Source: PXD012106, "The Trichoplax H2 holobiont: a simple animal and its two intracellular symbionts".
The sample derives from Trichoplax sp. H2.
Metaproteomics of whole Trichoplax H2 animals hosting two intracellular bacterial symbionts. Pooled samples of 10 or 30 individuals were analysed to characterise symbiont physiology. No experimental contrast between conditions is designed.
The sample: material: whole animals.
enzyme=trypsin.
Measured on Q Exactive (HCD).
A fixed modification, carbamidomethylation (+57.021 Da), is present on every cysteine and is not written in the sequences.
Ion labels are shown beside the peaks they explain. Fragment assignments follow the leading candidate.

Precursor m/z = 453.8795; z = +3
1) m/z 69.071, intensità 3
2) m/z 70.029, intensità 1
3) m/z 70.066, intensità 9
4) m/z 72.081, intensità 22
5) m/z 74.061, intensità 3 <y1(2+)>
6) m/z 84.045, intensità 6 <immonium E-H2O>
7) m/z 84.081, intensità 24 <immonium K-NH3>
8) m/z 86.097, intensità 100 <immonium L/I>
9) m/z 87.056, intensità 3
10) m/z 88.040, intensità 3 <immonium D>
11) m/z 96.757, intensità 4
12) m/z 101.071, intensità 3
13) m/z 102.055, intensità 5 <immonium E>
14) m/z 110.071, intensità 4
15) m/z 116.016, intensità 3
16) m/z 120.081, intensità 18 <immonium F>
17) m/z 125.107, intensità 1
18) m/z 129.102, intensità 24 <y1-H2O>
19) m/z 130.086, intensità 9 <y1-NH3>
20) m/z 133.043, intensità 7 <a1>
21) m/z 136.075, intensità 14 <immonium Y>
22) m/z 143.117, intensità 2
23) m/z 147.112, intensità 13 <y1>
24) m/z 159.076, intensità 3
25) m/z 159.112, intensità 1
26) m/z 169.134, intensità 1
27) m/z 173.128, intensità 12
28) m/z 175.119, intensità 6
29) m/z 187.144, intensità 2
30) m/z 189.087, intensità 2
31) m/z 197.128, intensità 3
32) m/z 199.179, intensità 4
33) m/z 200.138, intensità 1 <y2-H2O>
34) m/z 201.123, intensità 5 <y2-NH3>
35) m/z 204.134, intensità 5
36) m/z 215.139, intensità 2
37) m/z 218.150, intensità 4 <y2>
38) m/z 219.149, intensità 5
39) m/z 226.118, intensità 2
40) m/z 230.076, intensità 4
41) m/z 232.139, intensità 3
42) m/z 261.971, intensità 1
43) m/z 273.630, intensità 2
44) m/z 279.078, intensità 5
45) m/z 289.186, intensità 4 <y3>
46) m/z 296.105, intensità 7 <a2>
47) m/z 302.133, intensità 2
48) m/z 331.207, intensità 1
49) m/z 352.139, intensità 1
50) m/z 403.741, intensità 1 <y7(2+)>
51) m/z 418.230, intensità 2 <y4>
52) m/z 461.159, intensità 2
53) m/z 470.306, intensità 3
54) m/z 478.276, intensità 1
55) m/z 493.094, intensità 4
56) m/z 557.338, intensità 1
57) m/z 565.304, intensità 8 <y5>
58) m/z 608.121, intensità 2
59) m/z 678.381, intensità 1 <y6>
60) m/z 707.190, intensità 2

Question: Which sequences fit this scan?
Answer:
1. CYDDKLFEAAK (99%)